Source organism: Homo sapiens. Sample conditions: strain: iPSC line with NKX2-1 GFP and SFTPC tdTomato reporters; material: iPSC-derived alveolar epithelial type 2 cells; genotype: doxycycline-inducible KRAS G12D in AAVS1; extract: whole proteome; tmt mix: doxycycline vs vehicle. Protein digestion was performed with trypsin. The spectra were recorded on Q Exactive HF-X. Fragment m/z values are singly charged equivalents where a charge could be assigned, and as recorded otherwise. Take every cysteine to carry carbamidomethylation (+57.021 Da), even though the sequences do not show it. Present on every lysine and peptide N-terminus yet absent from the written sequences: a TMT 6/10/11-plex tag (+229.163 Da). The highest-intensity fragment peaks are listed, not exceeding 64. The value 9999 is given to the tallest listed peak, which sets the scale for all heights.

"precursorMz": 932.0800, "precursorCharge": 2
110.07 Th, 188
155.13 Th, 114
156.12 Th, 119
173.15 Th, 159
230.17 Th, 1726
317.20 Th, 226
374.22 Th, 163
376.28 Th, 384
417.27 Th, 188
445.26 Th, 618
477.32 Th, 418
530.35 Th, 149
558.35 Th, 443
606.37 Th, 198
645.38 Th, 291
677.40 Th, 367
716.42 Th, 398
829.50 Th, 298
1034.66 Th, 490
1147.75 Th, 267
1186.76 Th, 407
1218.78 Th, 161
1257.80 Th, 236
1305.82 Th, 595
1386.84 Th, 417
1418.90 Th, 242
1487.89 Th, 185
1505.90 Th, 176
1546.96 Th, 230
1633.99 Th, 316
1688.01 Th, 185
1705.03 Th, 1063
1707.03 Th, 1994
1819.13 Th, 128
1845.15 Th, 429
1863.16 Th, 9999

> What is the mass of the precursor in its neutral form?
1862.145 Da. Working: subtract the proton mass 1.00728 from the m/z, then multiply by 2.

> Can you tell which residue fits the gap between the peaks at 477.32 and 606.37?
Delta = 129.05; match: glutamate (E) (residue mass 129.04).

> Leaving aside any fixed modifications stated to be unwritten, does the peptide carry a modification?
No modification to report.

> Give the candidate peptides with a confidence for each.
SGAISAIKAETK 99%

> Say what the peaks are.
230.17 [cleaved tag]; 317.20 [b1]; 374.22 [b2]; 376.28 [y1]; 417.27 [a3]; 445.26 [b3]; 477.32 [y2]; 530.35 [a4]; 558.35 [b4]; 606.37 [y3]; 645.38 [b5]; 677.40 [y4]; 716.42 [b6]; 829.50 [b7]; 1034.66 [y5]; 1147.75 [y6]; 1186.76 [b8]; 1218.78 [y7]; 1257.80 [b9]; 1305.82 [y8]; 1386.84 [b10]; 1418.90 [y9]; 1487.89 [b11]; 1546.96 [y11]; 1863.16 [p]

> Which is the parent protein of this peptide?
Negative elongation factor E (NELFE, P18615), residues 71 to 82.

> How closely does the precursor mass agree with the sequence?
The calculated value is m/z 932.0796, and the resulting error is +0.5 ppm.